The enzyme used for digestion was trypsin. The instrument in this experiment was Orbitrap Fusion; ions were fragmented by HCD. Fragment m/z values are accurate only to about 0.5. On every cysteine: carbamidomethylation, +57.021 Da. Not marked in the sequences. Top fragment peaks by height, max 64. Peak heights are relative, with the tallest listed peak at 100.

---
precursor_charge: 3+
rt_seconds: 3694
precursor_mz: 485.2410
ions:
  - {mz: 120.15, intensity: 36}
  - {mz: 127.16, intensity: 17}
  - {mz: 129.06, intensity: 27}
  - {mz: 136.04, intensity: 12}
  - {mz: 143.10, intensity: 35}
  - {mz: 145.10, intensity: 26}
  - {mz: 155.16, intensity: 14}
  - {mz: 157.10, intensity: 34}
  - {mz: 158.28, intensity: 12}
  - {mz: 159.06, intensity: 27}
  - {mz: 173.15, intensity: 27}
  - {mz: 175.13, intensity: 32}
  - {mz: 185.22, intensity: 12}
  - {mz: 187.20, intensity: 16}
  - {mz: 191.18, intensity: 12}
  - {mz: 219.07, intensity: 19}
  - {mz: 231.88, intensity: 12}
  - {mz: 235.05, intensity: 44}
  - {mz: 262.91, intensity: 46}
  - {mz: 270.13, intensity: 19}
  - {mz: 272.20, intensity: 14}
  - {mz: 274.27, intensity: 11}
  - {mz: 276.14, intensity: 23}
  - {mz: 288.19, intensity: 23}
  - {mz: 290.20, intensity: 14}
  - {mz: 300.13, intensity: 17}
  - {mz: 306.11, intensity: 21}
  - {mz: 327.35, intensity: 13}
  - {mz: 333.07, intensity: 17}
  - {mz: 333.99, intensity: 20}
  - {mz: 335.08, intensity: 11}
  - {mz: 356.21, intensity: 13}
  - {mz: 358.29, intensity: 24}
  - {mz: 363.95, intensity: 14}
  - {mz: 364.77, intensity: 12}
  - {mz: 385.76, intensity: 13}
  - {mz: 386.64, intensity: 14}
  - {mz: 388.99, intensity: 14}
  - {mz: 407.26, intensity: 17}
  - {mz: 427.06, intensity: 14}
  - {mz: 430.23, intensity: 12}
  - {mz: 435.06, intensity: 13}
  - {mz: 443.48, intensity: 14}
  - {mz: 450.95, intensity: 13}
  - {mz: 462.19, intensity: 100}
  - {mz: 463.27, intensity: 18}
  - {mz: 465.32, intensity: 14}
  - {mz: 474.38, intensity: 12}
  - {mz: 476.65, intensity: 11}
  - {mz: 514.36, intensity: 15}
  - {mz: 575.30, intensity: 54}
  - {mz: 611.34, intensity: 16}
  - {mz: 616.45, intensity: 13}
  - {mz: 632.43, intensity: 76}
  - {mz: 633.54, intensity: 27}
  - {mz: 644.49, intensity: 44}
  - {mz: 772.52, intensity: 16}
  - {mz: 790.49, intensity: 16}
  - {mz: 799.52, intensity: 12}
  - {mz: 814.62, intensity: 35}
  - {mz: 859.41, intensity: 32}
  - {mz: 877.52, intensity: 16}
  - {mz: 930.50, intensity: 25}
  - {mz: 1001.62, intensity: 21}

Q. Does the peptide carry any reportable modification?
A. No reportable modification.

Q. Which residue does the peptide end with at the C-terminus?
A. Arginine, i.e. R.

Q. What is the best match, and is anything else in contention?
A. ATDFAASGTGLWTR (firm, 99%)

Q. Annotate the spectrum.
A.
120.15 F immonium
145.10 a_2
155.16 b_2-H2O
157.10 y_1-H2O
159.06 W immonium
173.15 b_2
175.13 y_1
231.88 y_3++
270.13 b_3-H2O
276.14 y_2
288.19 b_3
435.06 b_4
462.19 y_3
463.27 y_3 isotope
575.30 y_4
632.43 y_5
633.54 y_5 isotope
790.49 y_7
877.52 y_8